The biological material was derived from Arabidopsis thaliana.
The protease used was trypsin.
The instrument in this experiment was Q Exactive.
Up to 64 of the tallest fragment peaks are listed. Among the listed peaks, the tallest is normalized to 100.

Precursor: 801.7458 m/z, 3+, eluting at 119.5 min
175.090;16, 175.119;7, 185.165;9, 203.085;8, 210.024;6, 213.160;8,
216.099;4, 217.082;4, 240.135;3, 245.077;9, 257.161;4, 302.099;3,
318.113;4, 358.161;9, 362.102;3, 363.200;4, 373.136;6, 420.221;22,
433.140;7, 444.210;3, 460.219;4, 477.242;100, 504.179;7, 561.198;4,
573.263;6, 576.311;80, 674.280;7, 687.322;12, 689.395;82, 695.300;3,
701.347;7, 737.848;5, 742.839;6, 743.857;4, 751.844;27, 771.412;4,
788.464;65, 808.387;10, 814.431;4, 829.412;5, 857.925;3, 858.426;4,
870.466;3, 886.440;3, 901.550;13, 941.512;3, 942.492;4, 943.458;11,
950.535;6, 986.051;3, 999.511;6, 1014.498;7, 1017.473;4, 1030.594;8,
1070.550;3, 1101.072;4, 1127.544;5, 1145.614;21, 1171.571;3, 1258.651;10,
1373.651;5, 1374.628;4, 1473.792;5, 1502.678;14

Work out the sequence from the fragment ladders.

The 3+ precursor at m/z 801.7458 corresponds to a neutral mass of 2402.216 Da.

y series, read from the C-terminus, starting from water plus a proton (19.018):
y1 175.119: +156.101 = R
y3 363.200: +188.081 = possibly G + M, or S + T (order not shown)
y4 420.221: +57.021 = G
y5 477.242: +57.021 = G
y6 576.311: +99.069 = V
y7 689.395: +113.084 = L/I
y8 788.464: +99.069 = V
y9 901.550: +113.086 = L/I
y10 1030.594: +129.044 = E
y11 1145.614: +115.020 = D
y ion 1473.792: +328.178 = an unresolved gap
Remaining mass between the last y ion and MH+: 929.43 = an unresolved gap

For the b series, read from the N-terminus and start from a proton (1.007):
b2 203.085: +202.078 = possibly A + M, or D + S, or T + T (order not shown)
b3 318.113: +115.028 = D
b4 433.140: +115.027 = D
b5 504.179: +71.039 = A
b6 561.198: +57.019 = G
b7 674.280: +113.082 = L/I
b ion 1017.473: +343.193 = an unresolved gap
b ion 1373.651: +356.178 = an unresolved gap
b ion 1502.678: +129.027 = E

The complement of y 1473.792 lies 256.16 from b 674.280: possibly K + Q (order not shown)
The complement of y 1473.792 lies 87.03 from b 1017.473: S
The complement of y 1145.614 lies 241.14 from b 1017.473: possibly L/I + Q (order not shown)

That gives <202.078>DDAGL<256.16>S<241.14>DELVLVGG<188.081>R; these steps do not settle the rest. Read L as L or I.

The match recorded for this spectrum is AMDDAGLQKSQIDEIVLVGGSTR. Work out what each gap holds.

The gap of 202.078 is AM, calculated 202.078.
The gap of 256.16 is QK, calculated 256.154.
The gap of 241.14 is QI, calculated 241.143.
The gap of 188.081 is ST, calculated 188.080.
The peptide's calculated mass is 2402.211 Da.

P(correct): 99%
Peak identities:
175.090 a2
175.119 y1
185.165 internal-IV-CO
203.085 b2
213.160 internal-IV
216.099 internal-SQ
217.082 internal-DE-CO
245.077 internal-DE
257.161 internal-QK
302.099 internal-DDA
318.113 b3
358.161 internal-IDE
362.102 internal-MDD
363.200 y3
420.221 y4
433.140 b4
444.210 internal-SQID
460.219 y5-NH3
477.242 y5
504.179 b5
561.198 b6
573.263 b11²⁺
576.311 y6
674.280 b7
687.322 b13²⁺
689.395 y7
742.839 b14-H2O²⁺
751.844 b14²⁺
788.464 y8
808.387 b15²⁺
857.925 b16²⁺
858.426 b16²⁺ iso1
901.550 y9
950.535 y18²⁺
986.051 y19²⁺
1017.473 b10
1030.594 y10
1101.072 y21²⁺
1145.614 y11
1373.651 b13
1473.792 y14
1502.678 b14